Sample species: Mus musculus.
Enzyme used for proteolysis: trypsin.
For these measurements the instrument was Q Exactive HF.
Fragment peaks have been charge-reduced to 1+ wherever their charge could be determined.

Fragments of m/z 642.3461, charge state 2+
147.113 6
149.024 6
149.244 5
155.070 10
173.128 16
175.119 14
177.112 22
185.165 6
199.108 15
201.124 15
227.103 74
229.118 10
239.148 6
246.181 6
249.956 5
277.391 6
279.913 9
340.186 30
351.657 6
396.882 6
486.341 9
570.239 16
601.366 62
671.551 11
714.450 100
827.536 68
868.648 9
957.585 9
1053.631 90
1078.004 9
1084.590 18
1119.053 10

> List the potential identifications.
* DDPELIDVLVR - high

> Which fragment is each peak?
175.119: y1; 199.108: internal PE-CO; 201.124: internal ID-CO; 227.103: internal PE; 229.118: internal ID; 340.186: internal PEL; 486.341: y4; 570.239: b5; 601.366: y5; 714.450: y6; 827.536: y7; 1053.631: y9

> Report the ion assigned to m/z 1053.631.
Ion: y9. m/z: 1053.631. Corresponds to the last 9 residues (PELIDVLVR), charge 1+.

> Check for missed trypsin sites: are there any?
No missed sites.

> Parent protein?
Superkiller complex protein 3 (Skic3, F8VPK0), residues 1533 to 1543.